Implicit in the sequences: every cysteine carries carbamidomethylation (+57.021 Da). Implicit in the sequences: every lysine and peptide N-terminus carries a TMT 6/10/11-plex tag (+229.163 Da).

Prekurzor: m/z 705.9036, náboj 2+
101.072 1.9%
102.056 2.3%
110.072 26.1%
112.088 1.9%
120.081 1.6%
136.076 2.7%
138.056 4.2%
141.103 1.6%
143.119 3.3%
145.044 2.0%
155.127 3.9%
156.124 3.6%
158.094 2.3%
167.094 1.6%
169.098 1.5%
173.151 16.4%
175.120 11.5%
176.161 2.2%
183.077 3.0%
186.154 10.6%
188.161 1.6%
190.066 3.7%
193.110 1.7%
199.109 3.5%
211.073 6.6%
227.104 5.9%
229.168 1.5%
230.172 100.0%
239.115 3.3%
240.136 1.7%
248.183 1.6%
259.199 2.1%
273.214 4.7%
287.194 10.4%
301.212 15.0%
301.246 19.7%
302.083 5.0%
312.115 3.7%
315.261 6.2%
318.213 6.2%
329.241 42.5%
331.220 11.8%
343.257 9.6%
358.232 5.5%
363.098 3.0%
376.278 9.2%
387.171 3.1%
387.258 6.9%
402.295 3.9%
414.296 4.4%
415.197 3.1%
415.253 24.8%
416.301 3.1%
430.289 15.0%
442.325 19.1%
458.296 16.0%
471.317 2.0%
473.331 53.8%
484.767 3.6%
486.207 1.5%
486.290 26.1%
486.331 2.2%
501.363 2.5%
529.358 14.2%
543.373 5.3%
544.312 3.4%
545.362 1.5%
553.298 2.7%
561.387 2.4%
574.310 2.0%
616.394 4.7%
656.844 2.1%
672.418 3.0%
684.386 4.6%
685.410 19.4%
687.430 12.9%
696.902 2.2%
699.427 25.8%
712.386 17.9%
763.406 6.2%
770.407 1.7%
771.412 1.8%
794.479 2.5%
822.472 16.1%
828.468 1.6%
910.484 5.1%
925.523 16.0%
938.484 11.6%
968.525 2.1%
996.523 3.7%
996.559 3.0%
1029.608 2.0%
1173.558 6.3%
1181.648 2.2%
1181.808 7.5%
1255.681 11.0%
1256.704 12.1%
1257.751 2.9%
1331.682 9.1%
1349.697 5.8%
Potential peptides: {"GQAPEPEPK": "99%"}
Molecular formula: C57[13C]8H105N13[15N]2O19 | Calculated mass: 1409.7920 Da | Precursor mass error: +0.4 ppm | Bonds covered: 7 of 8 | Protein: Cell division protein ftsN (H16_A0160, Q0KFA9) | Precursor neutral mass: 1409.793 Da | Order not shown by the fragments: P6-E7
Fragment annotation: {"101.07": "imm(Q)", "102.06": "imm(E)", "230.17": "whole tag", "259.20": "a1", "287.19": "b1", "376.28": "y1", "387.26": "a2", "415.25": "b2", "458.30": "a3", "473.33": "y2", "486.29": "b3", "696.90": "parent-H2O++", "699.43": "y4", "712.39": "b5", "828.47": "y5", "910.48": "a7", "925.52": "y6", "938.48": "b7", "996.56": "y7"}

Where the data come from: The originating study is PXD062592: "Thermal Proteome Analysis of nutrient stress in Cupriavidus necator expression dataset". organism=Cupriavidus necator H16. The sample was digested using trypsin. The experiment used Q Exactive as its mass spectrometer. Peaks come from MaxQuant's processed lists, in which most multiply charged fragments are given as 1+.